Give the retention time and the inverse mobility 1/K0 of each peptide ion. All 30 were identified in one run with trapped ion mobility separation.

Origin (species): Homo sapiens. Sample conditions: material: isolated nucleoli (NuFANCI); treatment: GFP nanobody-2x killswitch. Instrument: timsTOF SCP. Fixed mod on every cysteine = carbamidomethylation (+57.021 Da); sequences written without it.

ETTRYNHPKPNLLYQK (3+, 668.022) RT 18.4 min; 1/K0 = 0.873
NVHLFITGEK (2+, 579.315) RT 29.6 min; 1/K0 = 0.895
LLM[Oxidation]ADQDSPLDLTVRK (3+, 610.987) RT 36.9 min; 1/K0 = 0.873
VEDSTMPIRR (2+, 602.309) RT 16.5 min; 1/K0 = 0.913
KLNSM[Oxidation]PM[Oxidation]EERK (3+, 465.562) RT 10.6 min; 1/K0 = 0.719
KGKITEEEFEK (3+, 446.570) RT 14.3 min; 1/K0 = 0.768
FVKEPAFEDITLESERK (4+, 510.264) RT 35.0 min; 1/K0 = 0.827
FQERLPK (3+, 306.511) RT 16.9 min; 1/K0 = 0.664
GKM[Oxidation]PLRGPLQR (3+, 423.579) RT 14.7 min; 1/K0 = 0.734
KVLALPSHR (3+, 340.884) RT 16.5 min; 1/K0 = 0.676
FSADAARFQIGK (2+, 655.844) RT 29.3 min; 1/K0 = 0.971
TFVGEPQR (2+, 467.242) RT 17.3 min; 1/K0 = 0.786
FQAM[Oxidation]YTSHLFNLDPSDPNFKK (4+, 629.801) RT 40.0 min; 1/K0 = 0.897
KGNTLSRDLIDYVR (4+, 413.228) RT 33.5 min; 1/K0 = 0.762
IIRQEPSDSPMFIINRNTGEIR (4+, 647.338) RT 37.0 min; 1/K0 = 0.926
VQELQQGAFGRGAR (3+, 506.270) RT 19.9 min; 1/K0 = 0.808
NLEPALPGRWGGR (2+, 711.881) RT 33.2 min; 1/K0 = 0.985
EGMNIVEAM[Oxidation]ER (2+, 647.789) RT 38.6 min; 1/K0 = 0.926
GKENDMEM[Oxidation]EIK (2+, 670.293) RT 15.2 min; 1/K0 = 0.950
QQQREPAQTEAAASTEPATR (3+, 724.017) RT 13.7 min; 1/K0 = 0.887
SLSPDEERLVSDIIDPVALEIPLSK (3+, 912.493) RT 61.9 min; 1/K0 = 1.013
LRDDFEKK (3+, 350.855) RT 11.9 min; 1/K0 = 0.673
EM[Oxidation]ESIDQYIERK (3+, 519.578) RT 27.3 min; 1/K0 = 0.783
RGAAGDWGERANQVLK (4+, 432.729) RT 24.4 min; 1/K0 = 0.726
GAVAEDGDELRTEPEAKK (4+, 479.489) RT 16.1 min; 1/K0 = 0.754
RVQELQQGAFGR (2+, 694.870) RT 20.1 min; 1/K0 = 0.958
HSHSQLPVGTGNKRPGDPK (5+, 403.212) RT 12.0 min; 1/K0 = 0.747
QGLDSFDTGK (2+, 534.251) RT 22.9 min; 1/K0 = 0.838
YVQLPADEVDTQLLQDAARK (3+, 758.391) RT 42.8 min; 1/K0 = 0.987
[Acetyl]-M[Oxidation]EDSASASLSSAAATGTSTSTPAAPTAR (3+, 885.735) RT 30.1 min; 1/K0 = 1.179